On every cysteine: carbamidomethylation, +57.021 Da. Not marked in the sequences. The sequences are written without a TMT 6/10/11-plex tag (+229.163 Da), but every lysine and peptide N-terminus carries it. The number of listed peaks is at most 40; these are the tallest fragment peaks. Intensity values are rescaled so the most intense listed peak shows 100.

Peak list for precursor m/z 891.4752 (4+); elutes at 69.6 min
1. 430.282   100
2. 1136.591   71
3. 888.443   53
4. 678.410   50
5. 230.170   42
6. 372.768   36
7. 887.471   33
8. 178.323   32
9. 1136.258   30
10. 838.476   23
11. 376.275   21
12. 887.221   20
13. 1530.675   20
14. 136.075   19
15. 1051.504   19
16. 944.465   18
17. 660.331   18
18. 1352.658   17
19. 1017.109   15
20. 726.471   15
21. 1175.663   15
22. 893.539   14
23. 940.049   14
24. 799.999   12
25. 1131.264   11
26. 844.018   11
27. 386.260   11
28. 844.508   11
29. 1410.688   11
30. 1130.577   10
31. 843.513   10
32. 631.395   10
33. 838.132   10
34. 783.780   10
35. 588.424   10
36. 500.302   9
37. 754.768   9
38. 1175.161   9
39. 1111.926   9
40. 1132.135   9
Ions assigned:
y1 +K	376.275
y3 +LV	588.424
y4^2+ +R	372.768
y5^2+ +D	430.282
y13^2+	838.476
y14^2+ +K	1017.109
y14^3+	678.410
y17^3+ +GGD	754.768
y18^2+ +S	1175.161
y18^3+	783.780
y19^3+ +Y	838.132
b2 +GV	386.260
b3 +N	500.302
b4 +C	660.331
b6 +ID	888.443
b7 +Y	1051.504
b12	1530.675
b13^2+ +K	944.465
b21^2+	1352.658
precursor-NH3^4+	887.221
immonium Y	136.075
whole tag	230.170
precursor-NH3^4+ 13C	887.471
y18^2+ 13C	1175.663
Putative peptide: GVNCIDYYSGGDKPYLISGADDRLVK - 99%
Elemental formula: C150[13C]12H255N36[15N]3O48S
Calculated mass: 3561.8746 Da
Precursor error: -0.8 ppm
Intensity explained: 68%
Backbone bonds with an ion: 13 of 25
Source protein: Coatomer subunit beta' (COPB2, P35606)
Neutral mass: 3561.872 Da
Stretches of unproven order: G1-V2, I5-D6, G10-D12, P14-D21, L24-V25

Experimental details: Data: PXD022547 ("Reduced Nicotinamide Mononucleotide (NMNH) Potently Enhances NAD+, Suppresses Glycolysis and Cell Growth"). Taxon: Homo sapiens. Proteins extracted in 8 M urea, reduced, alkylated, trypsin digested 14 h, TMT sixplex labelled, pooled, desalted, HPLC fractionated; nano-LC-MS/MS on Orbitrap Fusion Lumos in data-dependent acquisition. The sample: material: cultured cells. The sample was digested using trypsin. Mass spectrometer Orbitrap Fusion Lumos, fragmentation HCD.